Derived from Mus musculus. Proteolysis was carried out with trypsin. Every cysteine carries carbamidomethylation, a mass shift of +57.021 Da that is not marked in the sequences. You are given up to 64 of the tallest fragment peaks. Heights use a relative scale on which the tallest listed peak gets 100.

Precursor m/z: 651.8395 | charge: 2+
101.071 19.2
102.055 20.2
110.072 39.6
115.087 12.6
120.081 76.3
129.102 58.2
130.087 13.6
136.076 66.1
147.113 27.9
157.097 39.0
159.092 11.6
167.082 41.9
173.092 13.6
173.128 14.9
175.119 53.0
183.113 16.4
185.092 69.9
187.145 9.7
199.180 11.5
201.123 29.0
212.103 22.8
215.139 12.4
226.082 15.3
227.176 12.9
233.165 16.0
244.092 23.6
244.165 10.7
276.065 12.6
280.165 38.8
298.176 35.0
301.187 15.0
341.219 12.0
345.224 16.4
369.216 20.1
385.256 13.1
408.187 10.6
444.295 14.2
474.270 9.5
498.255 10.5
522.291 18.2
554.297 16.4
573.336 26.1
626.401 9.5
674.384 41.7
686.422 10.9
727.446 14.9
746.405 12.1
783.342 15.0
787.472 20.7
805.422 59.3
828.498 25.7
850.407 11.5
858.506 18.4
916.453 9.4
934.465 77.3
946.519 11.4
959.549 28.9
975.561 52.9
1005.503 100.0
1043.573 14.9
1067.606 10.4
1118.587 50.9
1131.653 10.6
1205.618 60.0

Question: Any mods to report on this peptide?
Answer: The answer is no.

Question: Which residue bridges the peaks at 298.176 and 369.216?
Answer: The gap is 71.040, which matches alanine (A), residue mass 71.037.

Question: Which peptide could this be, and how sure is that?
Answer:
- PSLAEMTEVAVR (confidence 99%)

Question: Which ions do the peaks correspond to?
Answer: y9 = 1005.503; y8 = 934.465; b2 = 185.092; y11 = 1205.618; y7 = 805.422; y1 = 175.119; y10 = 1118.587; b2-H2O = 167.082; y6 = 674.384; a2 = 157.097; b3-H2O = 280.165; b3 = 298.176; int(SL) = 201.123; y5 = 573.336; imm E = 102.055; b4 = 369.216; y3 = 345.224; int(SL-H2O) = 183.113; int(SL-CO) = 173.128; y4 = 444.295; a4 = 341.219; b5 = 498.255; y8-H2O = 916.453

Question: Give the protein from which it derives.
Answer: Alkaline phosphatase, germ cell type (Alpg, P24823), residues 304 to 315; number of other genes with the same peptide: 2.

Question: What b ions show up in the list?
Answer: b2, b3, b4 and b5.

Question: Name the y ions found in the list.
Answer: y1, y3, y4, y5, y6, y7, y8, y9, y10 and y11.

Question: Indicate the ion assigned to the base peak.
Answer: It is y9 at m/z 1005.503: the last 9 residues (AEMTEVAVR), charge 1+.